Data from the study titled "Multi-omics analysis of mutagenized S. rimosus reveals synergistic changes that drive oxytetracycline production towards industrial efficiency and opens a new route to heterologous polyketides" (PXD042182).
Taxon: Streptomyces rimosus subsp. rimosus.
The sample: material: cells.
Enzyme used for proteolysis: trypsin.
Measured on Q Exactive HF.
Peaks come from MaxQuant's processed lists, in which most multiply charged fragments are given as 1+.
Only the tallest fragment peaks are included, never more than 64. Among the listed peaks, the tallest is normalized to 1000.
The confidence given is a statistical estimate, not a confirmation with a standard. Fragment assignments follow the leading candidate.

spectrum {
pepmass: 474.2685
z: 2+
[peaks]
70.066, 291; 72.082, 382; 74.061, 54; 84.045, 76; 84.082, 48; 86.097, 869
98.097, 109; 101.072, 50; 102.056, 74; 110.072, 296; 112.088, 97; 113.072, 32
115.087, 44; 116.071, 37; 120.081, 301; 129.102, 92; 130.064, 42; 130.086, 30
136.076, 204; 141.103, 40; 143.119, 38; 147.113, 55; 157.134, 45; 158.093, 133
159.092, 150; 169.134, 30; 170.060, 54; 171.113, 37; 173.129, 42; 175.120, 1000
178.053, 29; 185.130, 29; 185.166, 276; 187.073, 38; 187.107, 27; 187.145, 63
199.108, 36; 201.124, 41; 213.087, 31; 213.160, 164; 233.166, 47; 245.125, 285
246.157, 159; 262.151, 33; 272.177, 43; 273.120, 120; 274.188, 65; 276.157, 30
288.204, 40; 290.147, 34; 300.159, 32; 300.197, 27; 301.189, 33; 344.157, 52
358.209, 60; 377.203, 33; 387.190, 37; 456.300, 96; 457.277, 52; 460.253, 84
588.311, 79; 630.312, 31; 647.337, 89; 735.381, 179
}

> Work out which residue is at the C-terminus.
Arginine, i.e. R.

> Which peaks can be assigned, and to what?
72.08 (V immonium), 86.10 (L/I immonium), 112.09 (R-NH3 immonium), 120.08 (F immonium), 158.09 (y1-NH3), 175.12 (y1), 185.17 (a2), 187.07 (internal AD), 213.16 (b2), 273.12 (y2-NH3), 290.15 (y2), 344.16 (y3-NH3), 588.31 (y5), 735.38 (y6)

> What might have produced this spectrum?
VLFINADR 0.95

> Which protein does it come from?
site-specific DNA-methyltransferase (adenine-specific) (SRIMR7_20875, A0ABY3Z3A6), residues 412 to 419.

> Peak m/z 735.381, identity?
m/z 735.381 is assigned as y6, that is, the last 6 residues (FINADR), charge 1+.